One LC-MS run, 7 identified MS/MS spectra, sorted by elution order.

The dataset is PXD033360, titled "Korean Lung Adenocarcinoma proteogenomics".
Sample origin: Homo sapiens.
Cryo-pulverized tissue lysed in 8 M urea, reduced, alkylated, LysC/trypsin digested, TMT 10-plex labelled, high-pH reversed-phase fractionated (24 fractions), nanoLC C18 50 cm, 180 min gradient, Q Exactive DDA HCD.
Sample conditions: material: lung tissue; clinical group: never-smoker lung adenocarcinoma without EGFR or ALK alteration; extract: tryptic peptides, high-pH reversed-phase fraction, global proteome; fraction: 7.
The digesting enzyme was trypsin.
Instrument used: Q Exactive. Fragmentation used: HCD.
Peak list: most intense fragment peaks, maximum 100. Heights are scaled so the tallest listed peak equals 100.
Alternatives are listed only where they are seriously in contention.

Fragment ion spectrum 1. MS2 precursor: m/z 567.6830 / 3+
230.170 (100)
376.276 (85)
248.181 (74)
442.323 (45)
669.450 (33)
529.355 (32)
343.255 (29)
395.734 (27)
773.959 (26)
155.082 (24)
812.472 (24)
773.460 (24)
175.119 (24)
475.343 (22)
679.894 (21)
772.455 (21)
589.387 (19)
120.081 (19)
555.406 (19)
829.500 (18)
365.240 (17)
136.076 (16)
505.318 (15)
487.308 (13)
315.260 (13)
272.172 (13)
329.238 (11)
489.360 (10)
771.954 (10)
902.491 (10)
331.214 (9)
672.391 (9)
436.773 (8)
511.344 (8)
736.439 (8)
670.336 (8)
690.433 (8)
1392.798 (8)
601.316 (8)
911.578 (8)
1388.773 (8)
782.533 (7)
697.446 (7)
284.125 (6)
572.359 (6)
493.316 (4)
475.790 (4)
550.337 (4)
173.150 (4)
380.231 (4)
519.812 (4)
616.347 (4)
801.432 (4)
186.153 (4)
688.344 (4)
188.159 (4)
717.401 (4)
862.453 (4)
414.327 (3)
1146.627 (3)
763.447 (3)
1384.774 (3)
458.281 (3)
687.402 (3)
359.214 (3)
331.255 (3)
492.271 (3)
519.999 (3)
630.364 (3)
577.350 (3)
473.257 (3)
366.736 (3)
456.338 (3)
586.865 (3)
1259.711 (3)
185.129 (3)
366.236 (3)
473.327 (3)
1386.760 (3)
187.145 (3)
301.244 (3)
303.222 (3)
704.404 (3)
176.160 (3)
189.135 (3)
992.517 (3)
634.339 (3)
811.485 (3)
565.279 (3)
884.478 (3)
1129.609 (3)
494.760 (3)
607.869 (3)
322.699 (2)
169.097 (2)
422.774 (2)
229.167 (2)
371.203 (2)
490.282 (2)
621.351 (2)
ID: [+229.1629]-LVINLEEREK[+229.1629]
ID confidence: 0.99
Peaks accounted for:
m/z 230.170: tag ion
m/z 315.260: a1
m/z 322.699: y3-NH3++
m/z 331.214: y3++
m/z 343.255: b1
m/z 376.276: y1
m/z 395.734: y4++
m/z 414.327: a2
m/z 442.323: b2
m/z 487.308: y2-H2O
m/z 505.318: y2
m/z 555.406: b3
m/z 621.351: y8-H2O++
m/z 630.364: y8++
m/z 669.450: b4
m/z 679.894: y9++
m/z 772.455: y4-H2O
m/z 782.533: b5
m/z 911.578: b6
m/z 1129.609: y7-NH3
m/z 1146.627: y7
m/z 1259.711: y8

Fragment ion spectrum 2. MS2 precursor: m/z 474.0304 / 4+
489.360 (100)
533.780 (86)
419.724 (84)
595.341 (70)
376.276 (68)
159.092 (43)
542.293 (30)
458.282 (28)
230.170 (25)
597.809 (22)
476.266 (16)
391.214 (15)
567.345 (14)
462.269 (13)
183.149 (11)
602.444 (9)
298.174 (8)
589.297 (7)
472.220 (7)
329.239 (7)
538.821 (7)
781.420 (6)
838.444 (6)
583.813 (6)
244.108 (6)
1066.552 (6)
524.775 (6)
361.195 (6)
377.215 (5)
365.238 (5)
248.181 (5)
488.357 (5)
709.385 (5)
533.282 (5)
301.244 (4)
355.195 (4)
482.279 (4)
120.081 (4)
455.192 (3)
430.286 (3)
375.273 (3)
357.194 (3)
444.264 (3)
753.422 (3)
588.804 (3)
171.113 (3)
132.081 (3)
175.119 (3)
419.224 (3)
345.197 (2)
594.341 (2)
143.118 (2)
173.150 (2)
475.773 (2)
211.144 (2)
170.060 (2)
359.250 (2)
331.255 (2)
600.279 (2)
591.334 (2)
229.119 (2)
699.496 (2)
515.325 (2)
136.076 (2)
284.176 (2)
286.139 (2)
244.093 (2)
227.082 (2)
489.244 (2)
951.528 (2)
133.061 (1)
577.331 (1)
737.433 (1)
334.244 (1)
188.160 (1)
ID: [+229.1629]-VEHWGLDQPLLK[+229.1629]
ID confidence: 0.99
Peaks accounted for:
m/z 143.118: internal GL-CO
m/z 159.092: imm(W)
m/z 171.113: internal GL
m/z 183.149: internal PL-CO
m/z 211.144: internal PL
m/z 229.119: internal LD
m/z 230.170: tag ion
m/z 244.093: internal DQ
m/z 244.108: internal WG
m/z 286.139: internal GLD
m/z 298.174: b3++
m/z 301.244: a1
m/z 329.239: b1
m/z 357.194: internal WGL
m/z 359.250: y1-NH3
m/z 376.276: y1
m/z 391.214: b4++
m/z 419.724: b5++
m/z 430.286: a2
m/z 458.282: b2
m/z 472.220: internal WGLD
m/z 476.266: b6++
m/z 489.360: y2
m/z 524.775: b7-H2O++
m/z 533.780: b7++
m/z 567.345: a3
m/z 577.331: b3-H2O
m/z 588.804: b8-H2O++
m/z 589.297: b8-NH3++
m/z 595.341: b3
m/z 597.809: b8++
m/z 602.444: y3
m/z 699.496: y4
m/z 753.422: a4
m/z 781.420: b4
m/z 838.444: b5
m/z 951.528: b6
m/z 1066.552: b7

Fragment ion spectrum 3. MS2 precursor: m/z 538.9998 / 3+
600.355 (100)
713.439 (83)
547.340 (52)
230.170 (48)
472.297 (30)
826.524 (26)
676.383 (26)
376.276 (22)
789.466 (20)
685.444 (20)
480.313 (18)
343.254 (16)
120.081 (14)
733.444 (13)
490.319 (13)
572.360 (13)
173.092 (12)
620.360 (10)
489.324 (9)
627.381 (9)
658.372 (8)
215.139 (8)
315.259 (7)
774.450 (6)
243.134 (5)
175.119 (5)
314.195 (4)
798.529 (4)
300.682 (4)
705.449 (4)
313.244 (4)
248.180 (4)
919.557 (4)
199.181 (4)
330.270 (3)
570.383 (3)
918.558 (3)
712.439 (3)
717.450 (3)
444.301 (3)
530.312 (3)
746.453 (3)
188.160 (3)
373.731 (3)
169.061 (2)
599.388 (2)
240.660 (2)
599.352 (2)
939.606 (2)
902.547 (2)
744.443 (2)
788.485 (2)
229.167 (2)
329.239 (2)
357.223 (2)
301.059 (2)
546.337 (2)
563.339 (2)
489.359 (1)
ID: [+229.1629]-LEQLILEGNK[+229.1629]
ID confidence: 0.99
Peaks accounted for:
m/z 215.139: internal LE-CO
m/z 230.170: tag ion
m/z 243.134: internal LE
m/z 315.259: a1
m/z 343.254: b1
m/z 376.276: y1
m/z 444.301: a2
m/z 472.297: b2
m/z 490.319: y2
m/z 530.312: y3-NH3
m/z 547.340: y3
m/z 563.339: y8-H2O++
m/z 600.355: b3
m/z 658.372: y4-H2O
m/z 676.383: y4
m/z 685.444: a4
m/z 713.439: b4
m/z 789.466: y5
m/z 798.529: a5
m/z 826.524: b5
m/z 902.547: y6
m/z 939.606: b6

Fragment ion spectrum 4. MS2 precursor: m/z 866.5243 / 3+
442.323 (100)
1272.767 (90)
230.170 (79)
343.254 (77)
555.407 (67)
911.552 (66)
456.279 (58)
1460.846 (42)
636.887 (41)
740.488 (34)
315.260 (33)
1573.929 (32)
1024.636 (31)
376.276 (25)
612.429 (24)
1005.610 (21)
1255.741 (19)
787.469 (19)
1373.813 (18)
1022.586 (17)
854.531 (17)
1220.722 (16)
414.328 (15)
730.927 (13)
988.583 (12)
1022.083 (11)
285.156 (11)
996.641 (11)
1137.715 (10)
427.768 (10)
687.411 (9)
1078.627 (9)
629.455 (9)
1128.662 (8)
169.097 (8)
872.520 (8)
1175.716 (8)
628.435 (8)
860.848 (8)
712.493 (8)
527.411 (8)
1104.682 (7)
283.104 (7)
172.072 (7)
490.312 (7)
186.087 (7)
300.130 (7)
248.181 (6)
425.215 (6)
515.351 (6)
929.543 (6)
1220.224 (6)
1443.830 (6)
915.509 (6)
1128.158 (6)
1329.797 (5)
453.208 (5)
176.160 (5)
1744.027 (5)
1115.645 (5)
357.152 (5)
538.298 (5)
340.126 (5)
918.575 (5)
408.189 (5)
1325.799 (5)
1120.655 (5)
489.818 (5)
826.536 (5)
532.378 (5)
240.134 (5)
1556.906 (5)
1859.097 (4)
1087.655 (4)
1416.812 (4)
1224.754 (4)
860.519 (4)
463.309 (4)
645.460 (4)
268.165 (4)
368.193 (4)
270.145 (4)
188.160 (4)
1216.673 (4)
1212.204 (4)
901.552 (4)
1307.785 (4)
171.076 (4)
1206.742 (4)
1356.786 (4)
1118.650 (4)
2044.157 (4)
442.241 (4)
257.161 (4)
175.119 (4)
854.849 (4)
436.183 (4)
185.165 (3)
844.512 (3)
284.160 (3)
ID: [+229.1629]-LVIGQNGILSTPAVSC[+57.0215]IIRK[+229.1629]
ID confidence: 0.99
Peaks accounted for:
m/z 169.097: internal PA
m/z 172.072: internal NG
m/z 186.087: internal GQ
m/z 230.170: tag ion
m/z 268.165: internal PAV
m/z 270.145: internal TPA
m/z 285.156: internal NGI
m/z 300.130: internal GQN
m/z 315.260: a1
m/z 343.254: b1
m/z 357.152: internal GQNG
m/z 376.276: y1
m/z 414.328: a2
m/z 442.323: b2
m/z 515.351: y2-NH3
m/z 527.411: a3
m/z 532.378: y2
m/z 555.407: b3
m/z 612.429: b4
m/z 628.435: y3-NH3
m/z 636.887: y9++
m/z 645.460: y3
m/z 687.411: y10++
m/z 712.493: a5
m/z 730.927: y11++
m/z 740.488: b5
m/z 787.469: y12++
m/z 826.536: a6
m/z 854.531: b6
m/z 860.519: p-H2O+++
m/z 860.848: p-NH3+++
m/z 872.520: y14++
m/z 901.552: y5-NH3
m/z 911.552: b7
m/z 918.575: y5
m/z 929.543: y15++
m/z 988.583: y6-NH3
m/z 996.641: a8
m/z 1005.610: y6
m/z 1022.083: y17++
m/z 1022.586: y17++ iso1
m/z 1024.636: b8
m/z 1078.627: y18++
m/z 1087.655: y7-NH3
m/z 1104.682: y7
m/z 1128.158: y19++
m/z 1128.662: y19++ iso1
m/z 1137.715: b9
m/z 1175.716: y8
m/z 1206.742: b10-H2O
m/z 1224.754: b10
m/z 1255.741: y9-NH3
m/z 1272.767: y9
m/z 1307.785: b11-H2O
m/z 1325.799: b11
m/z 1356.786: y10-NH3
m/z 1373.813: y10
m/z 1443.830: y11-NH3
m/z 1460.846: y11
m/z 1556.906: y12-NH3
m/z 1573.929: y12
m/z 1744.027: y14

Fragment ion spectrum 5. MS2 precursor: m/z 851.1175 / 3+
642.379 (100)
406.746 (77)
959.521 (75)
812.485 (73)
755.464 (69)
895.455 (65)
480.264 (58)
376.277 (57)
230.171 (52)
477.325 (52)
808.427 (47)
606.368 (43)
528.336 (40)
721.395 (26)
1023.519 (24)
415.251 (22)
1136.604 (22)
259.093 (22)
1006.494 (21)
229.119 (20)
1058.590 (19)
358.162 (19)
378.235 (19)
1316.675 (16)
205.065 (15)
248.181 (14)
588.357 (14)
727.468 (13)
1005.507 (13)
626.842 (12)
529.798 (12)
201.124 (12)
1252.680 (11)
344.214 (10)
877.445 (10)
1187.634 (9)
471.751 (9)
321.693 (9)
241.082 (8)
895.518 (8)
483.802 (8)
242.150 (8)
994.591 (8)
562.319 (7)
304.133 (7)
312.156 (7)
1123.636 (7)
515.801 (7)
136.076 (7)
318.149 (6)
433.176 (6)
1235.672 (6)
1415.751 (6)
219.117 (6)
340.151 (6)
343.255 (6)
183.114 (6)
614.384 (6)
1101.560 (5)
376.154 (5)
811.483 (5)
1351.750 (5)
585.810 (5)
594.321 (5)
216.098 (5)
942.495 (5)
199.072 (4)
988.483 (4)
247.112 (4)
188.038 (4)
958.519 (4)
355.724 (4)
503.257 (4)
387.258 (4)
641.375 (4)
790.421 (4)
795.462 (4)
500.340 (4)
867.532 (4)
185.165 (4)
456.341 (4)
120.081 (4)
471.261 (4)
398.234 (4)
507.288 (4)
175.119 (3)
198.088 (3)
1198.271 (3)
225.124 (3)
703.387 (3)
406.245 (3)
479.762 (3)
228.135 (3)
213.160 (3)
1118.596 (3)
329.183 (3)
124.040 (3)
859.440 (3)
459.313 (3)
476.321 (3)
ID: [+229.1629]-NALNIGM[+15.9949]VEEVLQSSDETK[+229.1629]
ID confidence: 0.99
Peaks accounted for:
m/z 185.165: internal VL-CO
m/z 198.088: internal QS-H2O
m/z 201.124: internal VE-CO
m/z 205.065: internal GM[+15.9949]
m/z 213.160: internal VL
m/z 216.098: internal QS
m/z 219.117: internal M[+15.9949]V-CO
m/z 228.135: internal LN
m/z 229.119: internal VE
m/z 230.171: tag ion
m/z 241.082: internal EE-H2O
m/z 242.150: internal LQ
m/z 247.112: internal M[+15.9949]V
m/z 259.093: internal EE
m/z 304.133: internal GM[+15.9949]V
m/z 318.149: internal IGM[+15.9949]
m/z 329.183: internal LQS
m/z 340.151: internal VEE-H2O
m/z 344.214: b1
m/z 358.162: internal VEE
m/z 376.154: internal M[+15.9949]VE
m/z 376.277: y1
m/z 387.258: a2
m/z 415.251: b2
m/z 433.176: internal GM[+15.9949]VE
m/z 459.313: y2-H2O
m/z 477.325: y2
m/z 500.340: a3
m/z 503.257: y7-H2O++
m/z 528.336: b3
m/z 588.357: y3-H2O
m/z 606.368: y3
m/z 614.384: a4
m/z 642.379: b4
m/z 703.387: y4-H2O
m/z 721.395: y4
m/z 727.468: a5
m/z 755.464: b5
m/z 790.421: y5-H2O
m/z 795.462: b6-NH3
m/z 808.427: y5
m/z 812.485: b6
m/z 877.445: y6-H2O
m/z 895.455: y6
m/z 895.518: b7-CH4SO
m/z 942.495: b7-NH3
m/z 959.521: b7
m/z 994.591: b8-CH4SO
m/z 1005.507: y7-H2O
m/z 1006.494: y7-NH3
m/z 1023.519: y7
m/z 1058.590: b8
m/z 1118.596: y8-H2O
m/z 1123.636: b9-CH4SO
m/z 1136.604: y8
m/z 1187.634: b9
m/z 1235.672: y9
m/z 1252.680: b10-CH4SO
m/z 1316.675: b10
m/z 1351.750: b11-CH4SO
m/z 1415.751: b11

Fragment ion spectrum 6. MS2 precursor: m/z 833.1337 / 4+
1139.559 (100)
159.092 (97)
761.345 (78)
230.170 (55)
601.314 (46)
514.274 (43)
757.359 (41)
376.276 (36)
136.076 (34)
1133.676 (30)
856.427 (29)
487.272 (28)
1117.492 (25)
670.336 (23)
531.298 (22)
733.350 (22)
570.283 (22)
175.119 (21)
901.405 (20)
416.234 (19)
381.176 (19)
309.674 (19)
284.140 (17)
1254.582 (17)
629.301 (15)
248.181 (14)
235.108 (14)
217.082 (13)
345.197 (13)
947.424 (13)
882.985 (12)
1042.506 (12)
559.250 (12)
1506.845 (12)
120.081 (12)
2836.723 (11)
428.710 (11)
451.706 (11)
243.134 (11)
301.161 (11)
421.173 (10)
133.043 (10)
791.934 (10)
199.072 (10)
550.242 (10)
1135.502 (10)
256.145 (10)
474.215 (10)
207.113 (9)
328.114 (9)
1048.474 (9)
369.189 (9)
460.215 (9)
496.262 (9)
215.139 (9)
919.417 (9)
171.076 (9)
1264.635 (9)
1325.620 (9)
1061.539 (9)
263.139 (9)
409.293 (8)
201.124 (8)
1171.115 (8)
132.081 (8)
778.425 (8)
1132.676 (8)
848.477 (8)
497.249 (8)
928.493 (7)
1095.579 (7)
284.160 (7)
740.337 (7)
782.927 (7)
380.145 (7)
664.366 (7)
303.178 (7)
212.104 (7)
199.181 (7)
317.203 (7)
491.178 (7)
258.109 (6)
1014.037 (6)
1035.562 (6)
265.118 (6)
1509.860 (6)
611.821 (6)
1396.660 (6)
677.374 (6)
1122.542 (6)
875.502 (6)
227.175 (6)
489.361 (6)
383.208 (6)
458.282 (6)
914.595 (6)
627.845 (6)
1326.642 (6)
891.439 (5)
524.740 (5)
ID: [+229.1629]-DAANC[+57.0215]WTSLLESEYAADPWVQDQM[+15.9949]QR
ID confidence: 0.90
Peaks accounted for:
m/z 133.043: imm(C(cam))
m/z 136.076: imm(Y)
m/z 159.092: imm(W)
m/z 175.119: y1
m/z 230.170: tag ion
m/z 258.109: internal AAD
m/z 303.178: y2
m/z 317.203: a1
m/z 345.197: b1
m/z 380.145: internal SEY
m/z 383.208: internal PWV
m/z 416.234: b2
m/z 421.173: internal YAAD
m/z 451.706: y7-H2O++
m/z 487.272: b3
m/z 514.274: y4-CH4SO
m/z 601.314: b4
m/z 629.301: y5-CH4SO
m/z 733.350: a5
m/z 757.359: y6-CH4SO
m/z 761.345: b5
m/z 856.427: y7-CH4SO
m/z 947.424: b6
m/z 1042.506: y8-CH4SO
m/z 1048.474: b7
m/z 1117.492: b8-H2O
m/z 1135.502: b8
m/z 1139.559: y9-CH4SO
m/z 1254.582: y10-CH4SO
m/z 1325.620: y11-CH4SO
m/z 1396.660: y12-CH4SO
Likely also present: [+229.1629]-AAAYNLVQHGITNLC[+57.0215]VIGGDGSLTGANIFR, 4+, precursor 833.69. Ions: y6 677.374, y7 778.425, y10 1035.562, y13 1264.635

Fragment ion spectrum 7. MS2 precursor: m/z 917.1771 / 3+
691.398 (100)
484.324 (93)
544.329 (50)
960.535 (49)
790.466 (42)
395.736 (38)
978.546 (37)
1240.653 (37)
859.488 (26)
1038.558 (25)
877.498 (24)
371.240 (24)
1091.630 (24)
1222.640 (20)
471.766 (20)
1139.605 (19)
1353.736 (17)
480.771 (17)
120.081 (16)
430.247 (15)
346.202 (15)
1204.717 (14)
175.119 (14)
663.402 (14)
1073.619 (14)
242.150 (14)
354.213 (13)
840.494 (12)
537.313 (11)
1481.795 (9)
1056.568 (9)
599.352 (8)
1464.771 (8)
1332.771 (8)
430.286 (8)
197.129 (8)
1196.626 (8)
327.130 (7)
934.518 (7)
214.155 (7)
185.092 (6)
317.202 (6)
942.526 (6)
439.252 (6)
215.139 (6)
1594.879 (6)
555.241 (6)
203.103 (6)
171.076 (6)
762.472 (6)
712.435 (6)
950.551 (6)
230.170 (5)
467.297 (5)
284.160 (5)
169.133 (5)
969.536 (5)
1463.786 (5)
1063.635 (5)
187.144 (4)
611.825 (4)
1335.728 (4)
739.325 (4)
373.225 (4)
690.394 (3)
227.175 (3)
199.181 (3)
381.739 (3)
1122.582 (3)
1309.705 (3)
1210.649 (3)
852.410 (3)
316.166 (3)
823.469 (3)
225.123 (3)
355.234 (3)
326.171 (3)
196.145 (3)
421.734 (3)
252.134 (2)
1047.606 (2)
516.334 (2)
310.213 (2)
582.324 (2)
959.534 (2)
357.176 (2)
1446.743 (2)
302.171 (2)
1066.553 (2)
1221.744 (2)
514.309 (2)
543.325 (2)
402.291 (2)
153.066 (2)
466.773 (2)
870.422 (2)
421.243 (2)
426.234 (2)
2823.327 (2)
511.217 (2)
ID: [+229.1629]-SLNFVSTLLQITM[+15.9949]SEQLDLPVR
ID confidence: 0.90
Peaks accounted for:
m/z 120.081: imm(F)
m/z 169.133: internal PV-CO
m/z 175.119: y1
m/z 187.144: internal TL-CO
m/z 197.129: internal PV
m/z 199.181: internal LL-CO
m/z 214.155: internal LQ-CO
m/z 215.139: internal TL
m/z 227.175: internal LL
m/z 230.170: tag ion
m/z 242.150: internal LQ
m/z 284.160: internal STL-H2O
m/z 302.171: internal STL
m/z 310.213: internal LPV
m/z 317.202: b1
m/z 326.171: internal DLP
m/z 354.213: y3-NH3
m/z 355.234: internal LLQ
m/z 357.176: internal QLD
m/z 371.240: y3
m/z 402.291: a2
m/z 430.286: b2
m/z 439.252: internal LDLP
m/z 467.297: y4-NH3
m/z 484.324: y4
m/z 516.334: a3
m/z 544.329: b3
m/z 582.324: y5-NH3
m/z 599.352: y5
m/z 663.402: a4
m/z 691.398: b4
m/z 712.435: y6
m/z 762.472: a5
m/z 790.466: b5
m/z 823.469: y7-NH3
m/z 840.494: y7
m/z 859.488: b6-H2O
m/z 877.498: b6
m/z 950.551: a7
m/z 960.535: b7-H2O
m/z 969.536: y8
m/z 978.546: b7
m/z 1038.558: y9-H2O
m/z 1056.568: y9
m/z 1063.635: a8
m/z 1073.619: b8-H2O
m/z 1091.630: b8
m/z 1139.605: y10-CH4SO
m/z 1204.717: b9
m/z 1240.653: y11-CH4SO
m/z 1332.771: b10
m/z 1353.736: y12-CH4SO
m/z 1481.795: y13-CH4SO
m/z 1594.879: y14-CH4SO